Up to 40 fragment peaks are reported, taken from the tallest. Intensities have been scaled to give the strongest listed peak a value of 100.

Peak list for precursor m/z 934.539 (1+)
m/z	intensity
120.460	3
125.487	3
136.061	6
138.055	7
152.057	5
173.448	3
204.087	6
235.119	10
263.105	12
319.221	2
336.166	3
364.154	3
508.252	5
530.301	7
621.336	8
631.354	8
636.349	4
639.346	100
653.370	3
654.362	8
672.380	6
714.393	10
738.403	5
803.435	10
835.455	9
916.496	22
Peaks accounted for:
- y6, 639.346
- y7 +V, 738.403
- y8 +P, 835.455
- b5, 530.301
- b6 +T, 631.354
- b8 +TA, 803.435
- y6-H2O, 621.336
- b7-H2O, 714.393
- internal PHT, 336.166
Interpretation: VPVPHTTAL
Estimated confidence: firm, 99%
PTMs: none; Molecular formula: C43H71N11O12; Theoretical neutral mass: 933.5284 Da; Matched intensity: 60%; Cleavages seen: 6 of 8; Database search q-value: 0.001; Protein match: Beta-1,4-galactosyltransferase 1 (B4GALT1, P15291); Protein positions: 117-125; Order taken from the database: P4-H5, T7-A8

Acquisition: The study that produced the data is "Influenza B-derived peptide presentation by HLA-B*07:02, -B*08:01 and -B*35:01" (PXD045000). The sample analysed here came from Homo sapiens. The analysis was done without digesting the sample with a protease. The data come from Q Exactive.